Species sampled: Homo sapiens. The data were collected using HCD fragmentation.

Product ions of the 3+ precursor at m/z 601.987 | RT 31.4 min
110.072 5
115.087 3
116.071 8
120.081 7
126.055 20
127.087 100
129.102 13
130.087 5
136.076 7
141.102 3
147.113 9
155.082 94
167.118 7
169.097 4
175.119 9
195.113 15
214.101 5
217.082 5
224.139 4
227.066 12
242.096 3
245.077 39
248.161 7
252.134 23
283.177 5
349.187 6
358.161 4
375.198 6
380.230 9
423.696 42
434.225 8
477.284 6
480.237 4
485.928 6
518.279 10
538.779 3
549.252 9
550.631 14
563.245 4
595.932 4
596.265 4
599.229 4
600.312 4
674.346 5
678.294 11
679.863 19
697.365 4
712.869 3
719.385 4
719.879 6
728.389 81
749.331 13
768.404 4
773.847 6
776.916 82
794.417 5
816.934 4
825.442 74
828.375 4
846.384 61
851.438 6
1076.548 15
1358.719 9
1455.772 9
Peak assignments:
y1 +K 147.113
y4 +GGN 375.198
y7 +PPQ 697.365
y8 +P 794.417
y9 +G 851.438
y11 +PQ 1076.548
y11^2 538.779
y14 +PGK 1358.719
y14^2 679.863
y15 +P 1455.772
y15^2 728.389
y16^2 +P 776.916
y16^3 518.279
y17^2 +P 825.442
y17^3 550.631
b2 +GP 155.082
b3 +P 252.134
b4 +P 349.187
b7 +PPG 600.312
y1-H2O 129.102
y1-NH3 130.087
y15-NH3^2 719.879
y16-NH3^2 768.404
y17-NH3^2 816.934
a2 127.087
a3 224.139
internal PP-CO 167.118
internal PP 195.113
internal PGK 283.177
internal PPGK 380.230
internal PPPGK 477.284
Proposed sequence: GPPPPPGKPQGPPPQGGNK [0.99]
Modified residues: none | Calculated monoisotopic mass: 1802.9428 Da | Matched intensity: 66% | Measured neutral mass: 1802.939 Da